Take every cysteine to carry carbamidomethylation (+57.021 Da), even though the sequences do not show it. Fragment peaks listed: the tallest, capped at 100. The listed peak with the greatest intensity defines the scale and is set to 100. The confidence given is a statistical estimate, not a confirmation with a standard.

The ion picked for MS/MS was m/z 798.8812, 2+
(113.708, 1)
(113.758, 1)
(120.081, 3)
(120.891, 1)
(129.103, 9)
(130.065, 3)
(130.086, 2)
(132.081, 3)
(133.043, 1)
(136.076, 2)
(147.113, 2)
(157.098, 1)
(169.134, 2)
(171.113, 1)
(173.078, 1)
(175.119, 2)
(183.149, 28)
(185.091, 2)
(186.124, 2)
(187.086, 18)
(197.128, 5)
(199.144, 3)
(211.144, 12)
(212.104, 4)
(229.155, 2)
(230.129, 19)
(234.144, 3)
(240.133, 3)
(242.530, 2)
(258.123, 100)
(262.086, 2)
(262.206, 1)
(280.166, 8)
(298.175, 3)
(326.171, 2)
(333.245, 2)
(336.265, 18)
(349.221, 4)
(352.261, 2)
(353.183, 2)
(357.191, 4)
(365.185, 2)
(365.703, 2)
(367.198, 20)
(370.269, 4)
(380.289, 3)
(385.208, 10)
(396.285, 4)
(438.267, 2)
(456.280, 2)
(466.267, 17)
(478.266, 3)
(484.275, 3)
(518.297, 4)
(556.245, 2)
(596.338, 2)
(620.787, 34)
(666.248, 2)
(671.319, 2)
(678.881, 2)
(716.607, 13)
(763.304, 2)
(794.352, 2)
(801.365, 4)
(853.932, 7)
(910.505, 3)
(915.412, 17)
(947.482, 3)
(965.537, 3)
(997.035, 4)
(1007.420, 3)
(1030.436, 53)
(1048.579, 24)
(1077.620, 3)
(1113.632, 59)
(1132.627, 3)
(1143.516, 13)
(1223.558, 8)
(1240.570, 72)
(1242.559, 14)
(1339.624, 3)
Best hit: AWVPIN(+0.98)NCYLMSK, probability 98%
Molecular formula: C72H109N17O20S2
Bond coverage: 10 of 12
Protein's organism: Homo sapiens
Neutral mass: 1595.748 Da
Order taken from the database: A1-W2, C8-Y9
Peak assignments:
b(2) 258.123
y(10) 1240.570
y(8) 1030.436
y(10)^2+ 620.787
int PI-CO 183.149
a(2) 230.129
y(7) 915.412
y(9) 1143.516
int PI 211.144
y(1)-H2O 129.103
y(10)-NH3 1223.558
int VP 197.128
y(6) 801.365
b(3) 357.191
y(11) 1339.624
y(2) 234.144
y(4) 478.266
y(1) 147.113
int PIN(+0.98)NCY 763.304
int PIN(+0.98) 326.171
y(3) 365.185
Y immonium 136.076
int VP-CO 169.134
y(1)-NH3 130.086
C(cam) immonium 133.043

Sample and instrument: The sample under study is from Homo sapiens. Conditions of this sample: strain: U2OS; treatment: hydroxyurea; time: 24 h; extract: His10-SUMO-2 conjugate purification (denaturing). Protease: trypsin. Method used for fragmentation: HCD.